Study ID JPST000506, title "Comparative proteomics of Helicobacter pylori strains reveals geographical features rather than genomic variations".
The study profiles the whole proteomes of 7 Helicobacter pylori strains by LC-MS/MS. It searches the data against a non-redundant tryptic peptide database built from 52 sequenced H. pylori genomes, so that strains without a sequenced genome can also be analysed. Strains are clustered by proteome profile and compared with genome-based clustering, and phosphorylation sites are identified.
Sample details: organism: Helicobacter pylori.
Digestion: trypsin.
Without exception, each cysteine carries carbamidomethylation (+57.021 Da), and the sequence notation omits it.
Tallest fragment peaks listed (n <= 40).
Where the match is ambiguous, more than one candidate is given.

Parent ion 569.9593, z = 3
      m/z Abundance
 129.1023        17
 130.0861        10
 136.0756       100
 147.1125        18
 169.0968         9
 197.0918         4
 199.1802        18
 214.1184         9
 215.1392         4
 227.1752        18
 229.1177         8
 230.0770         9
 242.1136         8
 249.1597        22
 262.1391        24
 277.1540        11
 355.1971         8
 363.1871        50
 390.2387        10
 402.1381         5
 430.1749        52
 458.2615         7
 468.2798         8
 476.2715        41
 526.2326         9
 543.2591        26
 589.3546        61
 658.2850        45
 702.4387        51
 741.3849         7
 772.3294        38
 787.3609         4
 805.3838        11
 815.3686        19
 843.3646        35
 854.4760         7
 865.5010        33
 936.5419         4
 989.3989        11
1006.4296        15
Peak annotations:
y_1	147.1125
y_2	262.1391
y_3	363.1871
y_4	476.2715
y_5	589.3546
y_6	702.4387
y_7	865.5010
y_8	936.5419
b_4	430.1749
b_5	543.2591
b_6	658.2850
b_7	772.3294
b_8	843.3646
b_9	1006.4296
y_1-H2O	129.1023
y_1-NH3	130.0861
y_4-H2O	458.2615
b_5-NH3	526.2326
b_9-NH3	989.3989
a_8	815.3686
int IL-CO	199.1802
int LT	215.1392
int IL	227.1752
int LD	229.1177
int DN	230.0770
int YI-CO	249.1597
int YI	277.1540
int YIL	390.2387
imm Y	136.0756
Top hit: M[Oxidation]T[Dehydrated]AQLDNAYILLTDK
Assignment confidence: 0.85
Other candidates: other (confidence 0.15)
Modified residues: oxidation on M1 and dehydration on T2 | Chemical formula: C75H122N18O25S | Calculated monoisotopic mass: 1706.8549 Da | Intensity explained: 91% | Cleavages seen: 11 of 14 | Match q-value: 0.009 | From protein: Chaperonin GroEL (groEL, P42383) | Protein positions: 210-224 | Organism: Helicobacter pylori | Observed mass: 1706.856 Da | Order taken from the database: M1-Q4